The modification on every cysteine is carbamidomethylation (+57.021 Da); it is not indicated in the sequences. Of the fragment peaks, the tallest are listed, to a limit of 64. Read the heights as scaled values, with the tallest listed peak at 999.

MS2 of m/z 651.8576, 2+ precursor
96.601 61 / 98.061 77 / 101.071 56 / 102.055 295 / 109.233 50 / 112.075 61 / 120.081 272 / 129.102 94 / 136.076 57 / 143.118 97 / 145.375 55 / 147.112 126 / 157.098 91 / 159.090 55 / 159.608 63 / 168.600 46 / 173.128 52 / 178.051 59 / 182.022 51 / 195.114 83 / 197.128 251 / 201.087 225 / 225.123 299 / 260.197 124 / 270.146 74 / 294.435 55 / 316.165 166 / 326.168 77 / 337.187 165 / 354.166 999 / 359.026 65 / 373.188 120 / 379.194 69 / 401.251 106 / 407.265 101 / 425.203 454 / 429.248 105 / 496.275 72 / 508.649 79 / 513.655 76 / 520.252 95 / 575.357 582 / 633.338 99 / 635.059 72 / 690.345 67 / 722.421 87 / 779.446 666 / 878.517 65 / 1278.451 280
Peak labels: 147.112 is y(1) | 260.197 is y(2) | 407.265 is y(3) | 575.357 is y(5) | 722.421 is y(6) | 779.446 is y(7) | 878.517 is y(8) | 225.123 is b(2) | 354.166 is b(3) | 425.203 is b(4) | 129.102 is y(1)-H2O | 197.128 is a(2) | 326.168 is a(3) | 157.098 is internal VG | 201.087 is internal EA | 316.165 is internal FPA | 373.188 is internal GFPA | 429.248 is internal PAFI | 101.071 is immonium Q | 102.055 is immonium E | 120.081 is immonium F
Ranking:
- (-17.03)-QIEAVGFPAFIK, 99%
Modifications: cyclisation to pyroglutamate on the N-terminus
Chemical formula: C64H95N13O16
Theoretical neutral mass: 1301.7020 Da
Share of listed intensity explained: 70%
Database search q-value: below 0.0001
Protein: Copper-transporting ATPase 1 (Atp7a, P70705)
Residues: 228-239

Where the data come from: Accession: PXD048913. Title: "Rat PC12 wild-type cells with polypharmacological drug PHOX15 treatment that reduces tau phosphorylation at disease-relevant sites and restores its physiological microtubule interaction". Species of origin: Rattus norvegicus. NGF-differentiated PC12 cells were lysed in 8 M urea, reduced, alkylated and digested with trypsin/Lys-C; phosphopeptides were enriched with TiO2. Nano-LC on a PepMap C18 column, 180 min gradient, Q Exactive, label-free quantification. Cleavage enzyme: trypsin. Analysis was carried out on Q Exactive.